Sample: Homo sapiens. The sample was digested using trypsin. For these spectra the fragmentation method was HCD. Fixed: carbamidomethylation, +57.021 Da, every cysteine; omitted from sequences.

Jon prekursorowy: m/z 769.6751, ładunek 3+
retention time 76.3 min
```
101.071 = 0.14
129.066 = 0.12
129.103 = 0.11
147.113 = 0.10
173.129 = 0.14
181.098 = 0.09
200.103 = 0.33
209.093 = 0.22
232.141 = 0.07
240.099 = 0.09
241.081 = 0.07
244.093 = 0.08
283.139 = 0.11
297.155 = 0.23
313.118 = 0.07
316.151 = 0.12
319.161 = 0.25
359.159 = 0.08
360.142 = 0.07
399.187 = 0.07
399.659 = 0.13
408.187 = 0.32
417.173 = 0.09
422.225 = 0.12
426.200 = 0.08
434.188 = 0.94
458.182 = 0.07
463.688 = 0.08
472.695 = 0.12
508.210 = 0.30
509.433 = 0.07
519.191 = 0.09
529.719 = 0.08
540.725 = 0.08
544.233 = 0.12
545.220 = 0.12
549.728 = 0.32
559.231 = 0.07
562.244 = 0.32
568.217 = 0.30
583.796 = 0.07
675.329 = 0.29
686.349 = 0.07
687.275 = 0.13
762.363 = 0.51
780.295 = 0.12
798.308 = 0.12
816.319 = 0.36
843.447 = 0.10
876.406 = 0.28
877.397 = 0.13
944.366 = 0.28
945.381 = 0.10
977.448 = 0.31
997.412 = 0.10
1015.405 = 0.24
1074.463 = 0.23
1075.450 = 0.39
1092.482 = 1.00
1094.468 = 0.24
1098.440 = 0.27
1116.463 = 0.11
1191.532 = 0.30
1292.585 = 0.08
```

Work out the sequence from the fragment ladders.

For precursor m/z 769.6751 and charge 3+: neutral mass 2306.003 Da.

For the y series, read from the C-terminus and start from water plus a proton (19.018):
y1 147.113: +128.095 = K
y3 319.161: +172.048 = tentatively D + G, order unknown
y4 434.188: +115.027 = a gap consistent with D
y5 562.244: +128.056 = Q
y6 675.329: +113.085 = L/I
y7 762.363: +87.034 = S
y8 876.406: +114.043 = N
y9 977.448: +101.042 = T
y10 1092.482: +115.034 = D
y12 1292.585: +200.103 = tentatively L/I + S, or T + V, order unknown
MH+ - last y ion: 1014.43 = an unresolved gap

We read the b series from the N-terminus, starting from a proton (1.007):
b(n) 426.200: +425.193 = an unresolved gap
b(n) 687.275: +261.075 = tentatively C(+57.02) + T, or M(+15.99) + N, order unknown
b(n) 816.319: +129.044 = E
b(n) 944.366: +128.047 = Q
b(n) 1015.405: +71.039 = A
b(n) 1116.463: +101.058 = T

Given the precursor mass, the b ion at 1116.463 and the y ion at 1092.482 break bonds that are 99.07 apart: V

These steps get as far as <425.193><261.075>EQATVDTNSLQ<115.027><172.048>K, leaving the gaps open. L stands for leucine or isoleucine, which have the same mass.

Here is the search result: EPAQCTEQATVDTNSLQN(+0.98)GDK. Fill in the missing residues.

- EPAQ: calculated 425.191, observed 425.193
- C(+57.02)T: calculated 261.078, observed 261.075
- N(+0.98): calculated 115.027, observed 115.027
- GD: calculated 172.048, observed 172.048
The whole peptide comes to 2305.997 Da, against 2306.003 measured.

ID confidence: 0.99
Peak labels: 1092.482 y10; 434.188 y4; 762.363 y7; 1075.450 y10-NH3; 816.319 b7; 200.103 internal AQ; 562.244 y5; 408.187 b4-H2O; 977.448 y9; 568.217 b5-H2O; 675.329 y6; 876.406 y8; 944.366 b8; 1098.440 b10-H2O; 319.161 y3; 1015.405 b9; 297.155 internal PAQ; 1074.463 y10-H2O; 209.093 b2-H2O; 101.071 Imm-Q; 687.275 b6; 798.308 b7-H2O; 544.233 y5-H2O; 316.151 internal TVD; 545.220 y5-NH3; 129.103 y1-H2O; 1116.463 b10; 147.113 y1; 997.412 b9-H2O; 244.093 internal QN(+0.98); 1292.585 y12; 426.200 b4; 359.159 internal TEQ